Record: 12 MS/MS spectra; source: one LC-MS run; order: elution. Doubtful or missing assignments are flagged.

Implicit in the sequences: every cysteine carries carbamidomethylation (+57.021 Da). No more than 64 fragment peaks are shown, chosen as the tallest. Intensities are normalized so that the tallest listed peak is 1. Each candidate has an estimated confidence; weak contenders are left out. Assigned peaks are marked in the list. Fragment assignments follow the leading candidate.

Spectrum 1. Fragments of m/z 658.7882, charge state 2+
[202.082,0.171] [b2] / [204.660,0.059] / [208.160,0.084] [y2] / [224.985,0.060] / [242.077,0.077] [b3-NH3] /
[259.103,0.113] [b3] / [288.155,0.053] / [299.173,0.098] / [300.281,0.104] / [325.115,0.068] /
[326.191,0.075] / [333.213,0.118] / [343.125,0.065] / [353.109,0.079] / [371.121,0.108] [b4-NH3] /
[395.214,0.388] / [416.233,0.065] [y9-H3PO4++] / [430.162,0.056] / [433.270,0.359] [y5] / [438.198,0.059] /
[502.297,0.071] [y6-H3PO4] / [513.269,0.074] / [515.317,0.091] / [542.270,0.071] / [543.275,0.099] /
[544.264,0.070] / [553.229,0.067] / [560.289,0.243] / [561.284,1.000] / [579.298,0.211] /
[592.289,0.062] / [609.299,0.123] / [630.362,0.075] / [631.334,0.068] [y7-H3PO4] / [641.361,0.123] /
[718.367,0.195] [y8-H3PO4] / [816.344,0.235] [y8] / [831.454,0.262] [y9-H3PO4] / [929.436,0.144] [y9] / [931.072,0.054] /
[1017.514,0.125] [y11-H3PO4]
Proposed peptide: SNGELSES[+79.9663]PGAGK[+4.0251] (probable, 90%); SNGELS[+79.9663]ESPGAGK[+4.0251] (unlikely, 5%)
The peaks do not settle the modification site.

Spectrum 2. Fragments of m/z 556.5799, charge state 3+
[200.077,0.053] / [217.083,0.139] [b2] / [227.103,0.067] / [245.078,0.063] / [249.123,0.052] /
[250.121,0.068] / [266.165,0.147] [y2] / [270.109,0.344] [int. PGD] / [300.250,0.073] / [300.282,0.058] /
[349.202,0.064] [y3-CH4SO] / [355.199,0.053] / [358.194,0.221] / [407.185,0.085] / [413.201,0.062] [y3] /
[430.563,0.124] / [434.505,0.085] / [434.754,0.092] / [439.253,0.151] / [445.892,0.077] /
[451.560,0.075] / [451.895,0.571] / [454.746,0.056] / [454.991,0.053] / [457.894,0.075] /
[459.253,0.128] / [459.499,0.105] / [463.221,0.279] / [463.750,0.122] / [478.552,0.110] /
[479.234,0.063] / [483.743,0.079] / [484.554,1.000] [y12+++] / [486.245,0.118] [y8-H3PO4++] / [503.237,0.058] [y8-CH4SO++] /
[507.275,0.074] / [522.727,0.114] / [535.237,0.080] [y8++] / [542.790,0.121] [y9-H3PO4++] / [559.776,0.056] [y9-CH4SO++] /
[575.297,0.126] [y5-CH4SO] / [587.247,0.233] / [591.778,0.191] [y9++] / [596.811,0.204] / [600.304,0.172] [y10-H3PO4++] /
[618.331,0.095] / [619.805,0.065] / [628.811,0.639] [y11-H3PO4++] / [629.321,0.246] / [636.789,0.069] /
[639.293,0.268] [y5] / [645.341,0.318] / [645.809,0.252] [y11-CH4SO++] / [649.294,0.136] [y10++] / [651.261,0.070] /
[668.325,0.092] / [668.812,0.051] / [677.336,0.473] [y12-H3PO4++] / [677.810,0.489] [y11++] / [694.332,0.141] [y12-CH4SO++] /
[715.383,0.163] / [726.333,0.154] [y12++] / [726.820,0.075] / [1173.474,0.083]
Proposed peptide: ESPGDLTR[+6.0201]S[+79.9663]PEM[+15.9949]DK[+4.0251] (probable, 90%); ESPGDLT[+79.9663]R[+6.0201]SPEM[+15.9949]DK[+4.0251] (unlikely, 10%)
The peaks do not settle the modification site.

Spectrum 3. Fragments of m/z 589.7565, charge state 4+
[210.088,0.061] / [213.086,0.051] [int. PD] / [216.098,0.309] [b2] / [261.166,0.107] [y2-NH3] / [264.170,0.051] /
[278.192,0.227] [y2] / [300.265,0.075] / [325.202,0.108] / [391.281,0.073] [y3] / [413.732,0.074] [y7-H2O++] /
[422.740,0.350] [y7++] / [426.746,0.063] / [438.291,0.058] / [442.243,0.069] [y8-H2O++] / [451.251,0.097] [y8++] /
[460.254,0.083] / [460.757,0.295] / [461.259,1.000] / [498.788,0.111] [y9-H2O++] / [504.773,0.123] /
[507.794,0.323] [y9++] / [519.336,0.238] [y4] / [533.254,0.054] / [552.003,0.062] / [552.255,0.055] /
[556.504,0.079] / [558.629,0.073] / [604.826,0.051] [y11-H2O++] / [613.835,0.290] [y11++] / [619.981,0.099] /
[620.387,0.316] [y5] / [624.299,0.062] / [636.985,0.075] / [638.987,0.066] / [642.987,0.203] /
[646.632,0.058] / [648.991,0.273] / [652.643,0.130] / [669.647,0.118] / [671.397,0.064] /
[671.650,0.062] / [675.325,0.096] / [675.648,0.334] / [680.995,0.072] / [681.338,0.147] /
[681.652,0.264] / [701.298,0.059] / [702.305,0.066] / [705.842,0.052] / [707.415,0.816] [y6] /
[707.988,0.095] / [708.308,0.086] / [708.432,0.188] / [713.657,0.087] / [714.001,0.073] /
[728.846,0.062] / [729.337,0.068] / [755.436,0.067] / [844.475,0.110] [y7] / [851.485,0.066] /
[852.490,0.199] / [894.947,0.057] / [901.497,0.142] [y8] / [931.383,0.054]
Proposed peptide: TNSS[+79.9663]DSER[+6.0201]S[+79.9663]PDLGHSTQIPR[+6.0201] (unlikely, 35%); TNS[+79.9663]SDSER[+6.0201]S[+79.9663]PDLGHSTQIPR[+6.0201] (unlikely, 30%); TNSSDS[+79.9663]ER[+6.0201]S[+79.9663]PDLGHSTQIPR[+6.0201] (unlikely, 15%); TNSS[+79.9663]DS[+79.9663]ER[+6.0201]SPDLGHSTQIPR[+6.0201] (unlikely, 10%)
The peaks do not settle the modification site.

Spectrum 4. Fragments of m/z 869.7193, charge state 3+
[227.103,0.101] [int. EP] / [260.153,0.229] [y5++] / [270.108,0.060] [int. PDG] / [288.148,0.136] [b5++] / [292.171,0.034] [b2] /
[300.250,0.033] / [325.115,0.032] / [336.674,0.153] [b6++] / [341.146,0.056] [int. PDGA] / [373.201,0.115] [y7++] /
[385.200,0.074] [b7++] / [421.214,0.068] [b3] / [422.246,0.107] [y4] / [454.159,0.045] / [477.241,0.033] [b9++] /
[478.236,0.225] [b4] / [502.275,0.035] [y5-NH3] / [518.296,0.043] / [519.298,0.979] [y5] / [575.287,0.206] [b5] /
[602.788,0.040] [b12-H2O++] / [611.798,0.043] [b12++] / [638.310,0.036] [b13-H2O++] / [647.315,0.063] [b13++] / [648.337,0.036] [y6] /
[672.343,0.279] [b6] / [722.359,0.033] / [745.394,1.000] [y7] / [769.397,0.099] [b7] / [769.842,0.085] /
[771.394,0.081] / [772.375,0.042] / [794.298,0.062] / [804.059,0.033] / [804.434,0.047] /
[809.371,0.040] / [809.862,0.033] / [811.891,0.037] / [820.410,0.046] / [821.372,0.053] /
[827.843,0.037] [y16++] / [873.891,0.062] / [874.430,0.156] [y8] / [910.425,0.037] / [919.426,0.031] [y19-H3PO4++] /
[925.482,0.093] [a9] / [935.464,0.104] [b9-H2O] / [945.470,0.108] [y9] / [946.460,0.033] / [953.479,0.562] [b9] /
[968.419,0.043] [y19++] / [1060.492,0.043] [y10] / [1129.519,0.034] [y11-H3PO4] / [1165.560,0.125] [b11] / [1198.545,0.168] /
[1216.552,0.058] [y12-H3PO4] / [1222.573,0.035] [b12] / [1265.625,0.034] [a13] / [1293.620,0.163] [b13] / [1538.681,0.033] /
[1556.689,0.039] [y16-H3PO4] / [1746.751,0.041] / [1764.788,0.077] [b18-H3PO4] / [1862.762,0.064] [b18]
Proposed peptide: R[+6.0201]EEGPPPPSPDGASS[+79.9663]DAEPEPPSGR[+6.0201] (probable, 85%); R[+6.0201]EEGPPPPSPDGAS[+79.9663]SDAEPEPPSGR[+6.0201] (unlikely, 15%)
The peaks do not settle the modification site.

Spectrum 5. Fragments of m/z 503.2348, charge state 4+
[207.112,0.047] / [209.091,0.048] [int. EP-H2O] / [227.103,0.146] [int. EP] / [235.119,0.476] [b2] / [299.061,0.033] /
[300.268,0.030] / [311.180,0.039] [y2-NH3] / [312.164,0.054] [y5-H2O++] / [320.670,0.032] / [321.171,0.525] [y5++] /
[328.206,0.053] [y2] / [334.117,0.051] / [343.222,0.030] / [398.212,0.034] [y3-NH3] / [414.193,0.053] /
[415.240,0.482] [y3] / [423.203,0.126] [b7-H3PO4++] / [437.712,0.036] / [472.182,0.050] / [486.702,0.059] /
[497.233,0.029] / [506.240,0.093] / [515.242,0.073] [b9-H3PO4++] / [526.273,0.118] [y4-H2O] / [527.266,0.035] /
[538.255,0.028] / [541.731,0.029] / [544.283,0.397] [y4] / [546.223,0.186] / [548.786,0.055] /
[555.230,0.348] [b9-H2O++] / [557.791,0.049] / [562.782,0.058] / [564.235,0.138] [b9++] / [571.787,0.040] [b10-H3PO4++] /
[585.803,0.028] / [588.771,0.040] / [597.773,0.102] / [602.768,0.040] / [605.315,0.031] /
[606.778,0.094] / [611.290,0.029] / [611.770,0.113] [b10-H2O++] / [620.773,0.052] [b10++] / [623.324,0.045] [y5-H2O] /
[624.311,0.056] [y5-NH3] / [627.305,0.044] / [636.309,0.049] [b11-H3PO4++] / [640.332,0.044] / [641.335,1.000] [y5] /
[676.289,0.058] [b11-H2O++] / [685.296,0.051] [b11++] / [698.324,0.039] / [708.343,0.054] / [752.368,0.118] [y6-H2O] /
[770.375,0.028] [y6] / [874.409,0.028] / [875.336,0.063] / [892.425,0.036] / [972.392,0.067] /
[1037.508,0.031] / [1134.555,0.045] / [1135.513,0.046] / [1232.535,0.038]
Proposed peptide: HPSYR[+6.0201]S[+79.9663]EPSLEPESFR[+6.0201] (possible, 55%); HPS[+79.9663]YR[+6.0201]SEPSLEPESFR[+6.0201] (possible, 40%)
The peaks do not settle the modification site.

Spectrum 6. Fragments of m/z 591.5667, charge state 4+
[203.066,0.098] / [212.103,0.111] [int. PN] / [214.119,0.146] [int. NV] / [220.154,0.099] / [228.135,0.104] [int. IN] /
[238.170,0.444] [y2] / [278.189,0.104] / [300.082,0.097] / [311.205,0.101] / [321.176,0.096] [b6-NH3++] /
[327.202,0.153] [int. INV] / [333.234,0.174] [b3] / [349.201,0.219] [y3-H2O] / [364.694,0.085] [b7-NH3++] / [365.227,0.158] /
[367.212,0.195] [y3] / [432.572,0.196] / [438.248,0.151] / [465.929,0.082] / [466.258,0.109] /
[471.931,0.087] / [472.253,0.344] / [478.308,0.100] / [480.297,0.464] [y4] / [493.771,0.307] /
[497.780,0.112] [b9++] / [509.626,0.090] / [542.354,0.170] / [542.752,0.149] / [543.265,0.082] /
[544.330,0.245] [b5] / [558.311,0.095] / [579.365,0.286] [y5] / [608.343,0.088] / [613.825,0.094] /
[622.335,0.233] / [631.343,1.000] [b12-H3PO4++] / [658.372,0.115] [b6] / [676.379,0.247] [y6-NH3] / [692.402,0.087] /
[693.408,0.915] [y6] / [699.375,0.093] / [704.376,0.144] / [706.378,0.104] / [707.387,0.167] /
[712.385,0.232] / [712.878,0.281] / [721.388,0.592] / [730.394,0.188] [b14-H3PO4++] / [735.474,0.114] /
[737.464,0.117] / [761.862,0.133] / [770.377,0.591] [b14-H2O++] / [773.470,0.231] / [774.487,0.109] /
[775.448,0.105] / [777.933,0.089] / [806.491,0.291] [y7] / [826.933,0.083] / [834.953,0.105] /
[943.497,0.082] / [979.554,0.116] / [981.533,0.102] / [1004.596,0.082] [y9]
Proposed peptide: GR[+6.0201]LPNNSSR[+6.0201]PST[+79.9663]PTINVLESK[+4.0251] (possible, 55%); GR[+6.0201]LPNNSSR[+6.0201]PS[+79.9663]TPTINVLESK[+4.0251] (unlikely, 30%); GR[+6.0201]LPNNSS[+79.9663]R[+6.0201]PSTPTINVLESK[+4.0251] (unlikely, 5%); GR[+6.0201]LPNNS[+79.9663]SR[+6.0201]PSTPTINVLESK[+4.0251] (unlikely, 5%)
The peaks do not settle the modification site.

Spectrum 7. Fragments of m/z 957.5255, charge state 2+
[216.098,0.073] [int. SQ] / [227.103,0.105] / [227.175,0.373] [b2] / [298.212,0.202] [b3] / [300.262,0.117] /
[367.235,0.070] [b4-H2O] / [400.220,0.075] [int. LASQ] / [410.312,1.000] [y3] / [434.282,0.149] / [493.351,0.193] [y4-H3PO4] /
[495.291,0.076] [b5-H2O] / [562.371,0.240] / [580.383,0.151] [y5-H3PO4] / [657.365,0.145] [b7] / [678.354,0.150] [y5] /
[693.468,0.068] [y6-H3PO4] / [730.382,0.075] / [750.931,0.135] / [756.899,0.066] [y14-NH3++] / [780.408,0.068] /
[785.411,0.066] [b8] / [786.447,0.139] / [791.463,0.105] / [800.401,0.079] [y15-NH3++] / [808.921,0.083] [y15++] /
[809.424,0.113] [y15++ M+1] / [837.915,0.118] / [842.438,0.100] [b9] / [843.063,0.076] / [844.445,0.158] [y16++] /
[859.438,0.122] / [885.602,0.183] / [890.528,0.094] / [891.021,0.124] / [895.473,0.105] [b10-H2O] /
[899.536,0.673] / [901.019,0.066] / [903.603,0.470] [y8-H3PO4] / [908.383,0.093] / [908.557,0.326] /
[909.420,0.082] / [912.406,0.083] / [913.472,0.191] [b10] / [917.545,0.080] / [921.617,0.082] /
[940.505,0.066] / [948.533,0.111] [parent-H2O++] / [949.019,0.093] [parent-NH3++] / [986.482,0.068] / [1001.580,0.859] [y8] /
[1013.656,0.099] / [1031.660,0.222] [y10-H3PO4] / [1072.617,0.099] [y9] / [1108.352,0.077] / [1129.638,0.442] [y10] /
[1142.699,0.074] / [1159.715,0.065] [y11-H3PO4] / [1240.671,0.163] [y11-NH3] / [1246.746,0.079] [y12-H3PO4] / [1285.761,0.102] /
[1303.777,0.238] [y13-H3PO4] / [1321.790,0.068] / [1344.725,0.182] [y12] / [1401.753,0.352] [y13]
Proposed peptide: LLASQGSQGAPLLST[+79.9663]PK[+4.0251]R[+6.0201] (probable, 95%)

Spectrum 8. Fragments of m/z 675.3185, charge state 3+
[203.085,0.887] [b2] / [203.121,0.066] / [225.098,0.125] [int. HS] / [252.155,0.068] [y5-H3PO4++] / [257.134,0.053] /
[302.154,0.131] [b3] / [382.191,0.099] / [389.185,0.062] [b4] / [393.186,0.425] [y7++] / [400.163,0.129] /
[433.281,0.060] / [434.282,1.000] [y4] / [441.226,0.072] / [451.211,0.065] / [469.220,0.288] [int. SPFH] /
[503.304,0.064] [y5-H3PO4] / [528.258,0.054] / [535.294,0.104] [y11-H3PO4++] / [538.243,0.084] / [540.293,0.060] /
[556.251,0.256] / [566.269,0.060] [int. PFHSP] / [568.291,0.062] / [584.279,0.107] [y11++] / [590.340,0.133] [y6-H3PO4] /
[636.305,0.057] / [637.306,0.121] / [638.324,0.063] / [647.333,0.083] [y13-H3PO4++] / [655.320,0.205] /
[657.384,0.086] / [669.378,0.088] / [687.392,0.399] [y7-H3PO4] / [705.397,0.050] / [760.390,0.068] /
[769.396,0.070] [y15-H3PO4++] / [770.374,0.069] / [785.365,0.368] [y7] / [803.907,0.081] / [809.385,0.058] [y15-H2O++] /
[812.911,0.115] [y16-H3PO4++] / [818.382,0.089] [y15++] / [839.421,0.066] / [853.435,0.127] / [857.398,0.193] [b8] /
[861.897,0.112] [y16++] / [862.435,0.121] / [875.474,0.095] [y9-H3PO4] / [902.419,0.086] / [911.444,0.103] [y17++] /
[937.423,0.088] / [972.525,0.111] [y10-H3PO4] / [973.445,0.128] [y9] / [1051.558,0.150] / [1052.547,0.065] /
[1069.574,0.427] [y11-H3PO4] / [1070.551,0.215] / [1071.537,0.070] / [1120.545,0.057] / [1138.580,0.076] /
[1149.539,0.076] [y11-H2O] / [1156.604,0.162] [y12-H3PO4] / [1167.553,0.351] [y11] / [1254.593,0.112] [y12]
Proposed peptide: AMVSPFHSPPSTPSS[+79.9663]PGVR[+6.0201] (probable, 95%)

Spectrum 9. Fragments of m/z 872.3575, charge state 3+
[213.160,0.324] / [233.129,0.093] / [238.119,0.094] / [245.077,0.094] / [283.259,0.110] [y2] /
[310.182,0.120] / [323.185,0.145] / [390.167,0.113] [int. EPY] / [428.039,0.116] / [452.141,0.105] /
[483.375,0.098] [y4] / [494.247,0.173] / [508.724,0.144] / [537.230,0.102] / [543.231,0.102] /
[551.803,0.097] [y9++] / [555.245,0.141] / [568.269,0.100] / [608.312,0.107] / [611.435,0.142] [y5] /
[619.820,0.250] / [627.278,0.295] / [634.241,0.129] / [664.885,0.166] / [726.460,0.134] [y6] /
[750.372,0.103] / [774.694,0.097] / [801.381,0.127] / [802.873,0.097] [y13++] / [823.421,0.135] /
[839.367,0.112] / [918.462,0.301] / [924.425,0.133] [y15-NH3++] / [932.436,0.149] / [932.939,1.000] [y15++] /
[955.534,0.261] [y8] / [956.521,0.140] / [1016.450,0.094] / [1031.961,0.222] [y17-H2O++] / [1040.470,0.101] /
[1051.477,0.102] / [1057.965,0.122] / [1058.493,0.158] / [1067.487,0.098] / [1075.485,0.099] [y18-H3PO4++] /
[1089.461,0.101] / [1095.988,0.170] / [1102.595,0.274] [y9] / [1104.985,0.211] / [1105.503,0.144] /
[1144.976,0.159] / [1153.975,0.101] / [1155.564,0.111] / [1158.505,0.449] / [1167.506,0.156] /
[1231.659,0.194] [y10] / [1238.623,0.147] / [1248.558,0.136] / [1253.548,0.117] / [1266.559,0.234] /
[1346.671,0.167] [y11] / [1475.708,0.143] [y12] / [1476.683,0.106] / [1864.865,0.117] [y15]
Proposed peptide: LSS[+79.9663]S[+79.9663]SEPYEEDEFNDDQSIK[+4.0251]K[+4.0251] (unlikely, 25%); LS[+79.9663]SSS[+79.9663]EPYEEDEFNDDQSIK[+4.0251]K[+4.0251] (unlikely, 25%); LS[+79.9663]SS[+79.9663]SEPYEEDEFNDDQSIK[+4.0251]K[+4.0251] (unlikely, 20%); LSS[+79.9663]SS[+79.9663]EPYEEDEFNDDQSIK[+4.0251]K[+4.0251] (unlikely, 20%)
The peaks do not settle the modification site.

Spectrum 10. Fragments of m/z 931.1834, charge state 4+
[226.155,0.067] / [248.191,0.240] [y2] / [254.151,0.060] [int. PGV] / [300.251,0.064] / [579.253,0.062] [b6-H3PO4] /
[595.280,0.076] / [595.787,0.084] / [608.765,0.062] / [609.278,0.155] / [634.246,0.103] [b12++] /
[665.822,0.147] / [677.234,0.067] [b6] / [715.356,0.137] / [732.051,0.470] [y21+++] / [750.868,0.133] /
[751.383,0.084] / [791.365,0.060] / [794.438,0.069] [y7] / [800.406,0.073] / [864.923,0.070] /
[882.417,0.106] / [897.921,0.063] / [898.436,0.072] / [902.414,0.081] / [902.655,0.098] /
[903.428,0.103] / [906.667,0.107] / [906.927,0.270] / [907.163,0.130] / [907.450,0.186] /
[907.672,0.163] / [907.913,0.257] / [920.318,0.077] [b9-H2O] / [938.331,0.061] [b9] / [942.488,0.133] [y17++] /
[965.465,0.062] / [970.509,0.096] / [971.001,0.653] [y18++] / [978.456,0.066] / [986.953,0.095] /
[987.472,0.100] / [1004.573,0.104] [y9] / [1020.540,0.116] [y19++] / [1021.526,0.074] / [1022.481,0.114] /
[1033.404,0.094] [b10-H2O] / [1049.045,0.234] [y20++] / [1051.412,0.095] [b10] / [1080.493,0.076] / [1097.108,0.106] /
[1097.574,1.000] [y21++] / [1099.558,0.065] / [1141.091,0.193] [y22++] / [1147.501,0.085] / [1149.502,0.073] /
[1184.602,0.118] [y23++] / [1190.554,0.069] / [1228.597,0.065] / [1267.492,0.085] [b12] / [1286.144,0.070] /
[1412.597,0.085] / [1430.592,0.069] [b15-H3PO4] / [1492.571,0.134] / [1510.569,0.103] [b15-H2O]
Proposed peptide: S[+79.9663]DSHGLSSSLTDSSSPGVGASCR[+6.0201]PSSQPIMSQSLPK[+4.0251] (possible, 55%); SDS[+79.9663]HGLSSSLTDSSSPGVGASCR[+6.0201]PSSQPIMSQSLPK[+4.0251] (unlikely, 30%)
The peaks do not settle the modification site.

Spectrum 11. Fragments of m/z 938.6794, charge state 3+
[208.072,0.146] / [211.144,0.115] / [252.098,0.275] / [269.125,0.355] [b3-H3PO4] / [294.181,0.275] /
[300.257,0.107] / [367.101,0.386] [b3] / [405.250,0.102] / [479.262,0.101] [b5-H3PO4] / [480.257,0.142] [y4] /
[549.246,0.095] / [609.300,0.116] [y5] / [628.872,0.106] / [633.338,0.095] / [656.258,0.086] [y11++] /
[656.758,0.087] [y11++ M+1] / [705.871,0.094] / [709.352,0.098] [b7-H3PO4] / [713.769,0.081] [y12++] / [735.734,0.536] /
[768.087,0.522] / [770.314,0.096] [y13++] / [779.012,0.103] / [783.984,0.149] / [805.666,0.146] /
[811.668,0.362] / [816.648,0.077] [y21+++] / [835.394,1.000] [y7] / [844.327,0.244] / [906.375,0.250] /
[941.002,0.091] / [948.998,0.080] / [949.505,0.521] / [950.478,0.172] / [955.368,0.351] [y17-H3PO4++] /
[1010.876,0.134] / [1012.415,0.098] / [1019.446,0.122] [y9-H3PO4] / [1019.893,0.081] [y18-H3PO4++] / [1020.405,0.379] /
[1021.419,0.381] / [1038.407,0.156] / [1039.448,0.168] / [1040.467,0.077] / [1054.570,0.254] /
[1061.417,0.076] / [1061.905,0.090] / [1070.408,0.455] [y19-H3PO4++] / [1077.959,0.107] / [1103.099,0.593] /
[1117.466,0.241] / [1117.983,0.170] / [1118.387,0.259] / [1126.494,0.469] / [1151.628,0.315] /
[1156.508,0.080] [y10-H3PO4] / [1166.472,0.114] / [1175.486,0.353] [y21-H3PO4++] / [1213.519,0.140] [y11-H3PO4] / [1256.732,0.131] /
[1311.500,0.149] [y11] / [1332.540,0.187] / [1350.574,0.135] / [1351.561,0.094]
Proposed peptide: GQT[+79.9663]PLTEGS[+79.9663]EDLDGHS[+79.9663]DPEESFAR (likely, 80%)

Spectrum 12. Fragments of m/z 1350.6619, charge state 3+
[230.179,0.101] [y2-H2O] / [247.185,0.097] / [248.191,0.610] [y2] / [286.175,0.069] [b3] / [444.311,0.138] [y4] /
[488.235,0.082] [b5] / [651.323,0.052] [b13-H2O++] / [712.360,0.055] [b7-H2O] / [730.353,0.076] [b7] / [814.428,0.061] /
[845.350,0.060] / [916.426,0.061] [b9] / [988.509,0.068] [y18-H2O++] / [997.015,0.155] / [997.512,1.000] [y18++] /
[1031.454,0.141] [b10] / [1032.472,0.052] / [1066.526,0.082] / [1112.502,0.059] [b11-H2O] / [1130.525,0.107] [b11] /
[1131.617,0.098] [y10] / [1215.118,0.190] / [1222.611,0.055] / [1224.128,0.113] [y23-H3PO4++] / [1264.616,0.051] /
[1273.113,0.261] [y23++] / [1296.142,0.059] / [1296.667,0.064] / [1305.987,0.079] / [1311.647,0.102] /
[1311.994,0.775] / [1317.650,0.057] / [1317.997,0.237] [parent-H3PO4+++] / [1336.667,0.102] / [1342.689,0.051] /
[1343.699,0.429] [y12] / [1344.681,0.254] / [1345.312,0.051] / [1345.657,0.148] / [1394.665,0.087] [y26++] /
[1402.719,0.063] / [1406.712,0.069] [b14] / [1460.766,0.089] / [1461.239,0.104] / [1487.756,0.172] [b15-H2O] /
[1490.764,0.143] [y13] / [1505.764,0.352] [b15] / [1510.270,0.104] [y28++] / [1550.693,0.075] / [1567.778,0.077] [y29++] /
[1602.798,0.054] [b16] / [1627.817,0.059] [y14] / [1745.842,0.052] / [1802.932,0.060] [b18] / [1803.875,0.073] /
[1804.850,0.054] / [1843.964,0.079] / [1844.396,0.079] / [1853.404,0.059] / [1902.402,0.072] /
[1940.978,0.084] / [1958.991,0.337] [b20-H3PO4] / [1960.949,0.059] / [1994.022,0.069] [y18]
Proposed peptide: SVVSDLEADDVK[+4.0251]GSVPLSSS[+79.9663]PPATHFPDETEITNPVPK[+4.0251] (likely, 70%); SVVSDLEADDVK[+4.0251]GSVPLSS[+79.9663]SPPATHFPDETEITNPVPK[+4.0251] (unlikely, 10%); SVVSDLEADDVK[+4.0251]GSVPLS[+79.9663]SSPPATHFPDETEITNPVPK[+4.0251] (unlikely, 5%)
The peaks do not settle the modification site.

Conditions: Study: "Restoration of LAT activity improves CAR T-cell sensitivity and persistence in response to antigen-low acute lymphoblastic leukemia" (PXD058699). The sample under study is from Homo sapiens. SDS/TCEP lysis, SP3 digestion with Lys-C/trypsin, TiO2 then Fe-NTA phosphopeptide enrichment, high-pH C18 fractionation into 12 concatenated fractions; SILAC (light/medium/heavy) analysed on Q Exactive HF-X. Sample details: strain: Jurkat (CD22BBz CAR clone) co-incubated with NALM6; material: cells; time: 15 min co-incubation; extract: phosphopeptides (TiO2 and Fe-NTA enrichment); fraction: high pH fraction 5. The digest was prepared with trypsin. The fragmentation method was HCD, and the measurements were made on Q Exactive HF-X.